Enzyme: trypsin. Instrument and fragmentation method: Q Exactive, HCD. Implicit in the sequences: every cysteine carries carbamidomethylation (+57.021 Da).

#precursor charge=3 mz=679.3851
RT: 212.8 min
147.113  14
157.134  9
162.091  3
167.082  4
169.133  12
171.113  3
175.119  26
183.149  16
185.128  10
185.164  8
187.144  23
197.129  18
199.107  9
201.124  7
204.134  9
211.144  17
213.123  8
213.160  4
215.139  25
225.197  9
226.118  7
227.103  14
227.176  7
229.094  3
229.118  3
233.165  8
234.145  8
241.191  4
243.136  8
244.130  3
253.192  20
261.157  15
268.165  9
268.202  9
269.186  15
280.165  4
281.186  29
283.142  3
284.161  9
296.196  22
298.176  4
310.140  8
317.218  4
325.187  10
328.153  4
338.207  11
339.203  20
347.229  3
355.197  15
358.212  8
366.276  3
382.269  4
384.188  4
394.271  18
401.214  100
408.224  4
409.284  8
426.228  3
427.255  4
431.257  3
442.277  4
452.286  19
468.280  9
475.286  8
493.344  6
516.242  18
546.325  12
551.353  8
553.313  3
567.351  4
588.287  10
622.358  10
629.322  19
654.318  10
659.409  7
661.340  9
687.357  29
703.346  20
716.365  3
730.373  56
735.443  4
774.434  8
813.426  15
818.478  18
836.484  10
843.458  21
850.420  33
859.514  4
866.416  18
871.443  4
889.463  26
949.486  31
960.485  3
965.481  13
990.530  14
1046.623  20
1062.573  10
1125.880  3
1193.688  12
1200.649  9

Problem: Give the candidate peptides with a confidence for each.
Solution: IPSLPNLTPLFITIDPER
Confidence: 99%

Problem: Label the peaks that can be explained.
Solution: y3 401.214 | y6 730.373 | y1 175.119 | y7 843.458 | b10 1046.623 | y5 629.322 | y4 516.242 | b8-H2O 818.478 | b2 211.144 | a2 183.149 | y8 990.530 | b11 1193.688 | LPN internal 325.187 | b6 622.358 | b8 836.484 | y10 1200.649 | PLF internal 358.212 | b7 735.443 | y3-NH3 384.188 | b3 298.176 | b3-H2O 280.165

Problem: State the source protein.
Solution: Synthesis of cytochrome C oxidase 1 (LOC100229366, H0Z637), residues 396 to 413.

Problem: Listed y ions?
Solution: y1, y3, y4, y5, y6, y7, y8 and y10.

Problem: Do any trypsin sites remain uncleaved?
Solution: No.

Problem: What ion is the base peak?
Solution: Peak m/z 401.214 -> y3: the last 3 residues (PER), charge 1+.